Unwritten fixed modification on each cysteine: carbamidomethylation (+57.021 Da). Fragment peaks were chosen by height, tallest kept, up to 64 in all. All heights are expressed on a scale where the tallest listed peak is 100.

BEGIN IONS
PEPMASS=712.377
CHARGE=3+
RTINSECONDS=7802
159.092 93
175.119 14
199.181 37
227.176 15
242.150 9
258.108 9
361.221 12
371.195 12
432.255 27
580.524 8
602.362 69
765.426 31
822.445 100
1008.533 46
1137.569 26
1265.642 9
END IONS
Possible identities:
  ILDAATTALQEWGYGLASVR: 99%
Modified residues: none
Molecular formula: C96H151N25O30
Monoisotopic mass: 2134.1059 Da
Measured neutral mass: 2134.109 Da
Residues the ladder does not order: D3-L9, G15-L16, S18-V19
Matched peaks:
- Imm-W, 159.092
- y1+, 175.119
- a2+, 199.181
- b2+, 227.176
- int LQ, 242.150
- int QE, 258.108
- y3+, 361.221
- int LQE, 371.195
- y4+, 432.255
- y6+, 602.362
- y7+, 765.426
- y8+, 822.445
- y9+, 1008.533
- y10+, 1137.569
- y11+, 1265.642

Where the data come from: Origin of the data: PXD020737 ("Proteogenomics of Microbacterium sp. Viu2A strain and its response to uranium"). Organism: Microbacterium sp. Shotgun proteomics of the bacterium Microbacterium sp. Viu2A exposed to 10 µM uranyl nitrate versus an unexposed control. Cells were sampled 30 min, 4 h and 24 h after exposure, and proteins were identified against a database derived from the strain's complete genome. Sample conditions: strain: Viu2A. The proteins had been digested by trypsin. The measurements were made on Q Exactive HF.